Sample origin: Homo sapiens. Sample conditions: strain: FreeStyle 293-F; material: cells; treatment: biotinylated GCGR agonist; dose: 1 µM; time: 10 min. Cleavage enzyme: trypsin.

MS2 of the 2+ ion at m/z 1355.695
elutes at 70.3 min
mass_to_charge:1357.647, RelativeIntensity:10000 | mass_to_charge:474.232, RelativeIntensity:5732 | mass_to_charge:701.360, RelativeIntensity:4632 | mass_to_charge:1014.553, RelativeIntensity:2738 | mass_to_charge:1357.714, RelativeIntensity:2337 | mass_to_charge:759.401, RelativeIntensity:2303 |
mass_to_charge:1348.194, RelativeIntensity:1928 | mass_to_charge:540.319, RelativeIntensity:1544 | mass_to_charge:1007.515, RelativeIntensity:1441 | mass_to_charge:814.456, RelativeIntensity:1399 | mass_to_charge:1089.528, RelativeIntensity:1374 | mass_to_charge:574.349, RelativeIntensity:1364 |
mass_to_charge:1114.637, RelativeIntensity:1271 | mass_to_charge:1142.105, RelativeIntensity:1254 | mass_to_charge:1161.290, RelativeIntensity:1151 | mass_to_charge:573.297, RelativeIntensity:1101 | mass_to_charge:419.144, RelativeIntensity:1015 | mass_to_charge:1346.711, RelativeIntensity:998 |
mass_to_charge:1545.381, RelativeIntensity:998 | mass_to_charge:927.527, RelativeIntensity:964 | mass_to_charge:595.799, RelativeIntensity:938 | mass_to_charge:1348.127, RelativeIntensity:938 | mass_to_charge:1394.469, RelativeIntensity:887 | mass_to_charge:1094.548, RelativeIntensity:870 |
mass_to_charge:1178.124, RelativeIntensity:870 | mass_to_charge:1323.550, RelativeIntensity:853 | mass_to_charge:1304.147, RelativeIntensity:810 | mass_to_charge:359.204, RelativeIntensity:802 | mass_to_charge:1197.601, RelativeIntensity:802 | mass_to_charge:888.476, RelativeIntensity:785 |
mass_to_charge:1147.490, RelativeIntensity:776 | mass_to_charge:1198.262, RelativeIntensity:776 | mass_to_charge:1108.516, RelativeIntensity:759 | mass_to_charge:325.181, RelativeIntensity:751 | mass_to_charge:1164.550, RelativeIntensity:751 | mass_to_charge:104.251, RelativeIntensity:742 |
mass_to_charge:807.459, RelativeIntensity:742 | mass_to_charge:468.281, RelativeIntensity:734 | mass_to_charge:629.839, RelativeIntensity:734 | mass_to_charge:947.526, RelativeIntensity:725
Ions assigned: {"359.204": "y3", "474.232": "y4", "573.297": "y5", "701.360": "y6", "927.527": "y8", "1014.553": "y9", "468.281": "b5-H2O", "759.401": "b8-H2O", "1346.711": "p-H2O++"}
Interpretation: GLTTLAGYQTLGEEYVSIIQVDPSR 90%
Calculated monoisotopic mass: 2709.3861 Da
Share of listed intensity explained: 32%
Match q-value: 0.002
Protein's organism: Homo sapiens
Order not shown by the fragments: G1-V16, P23-R25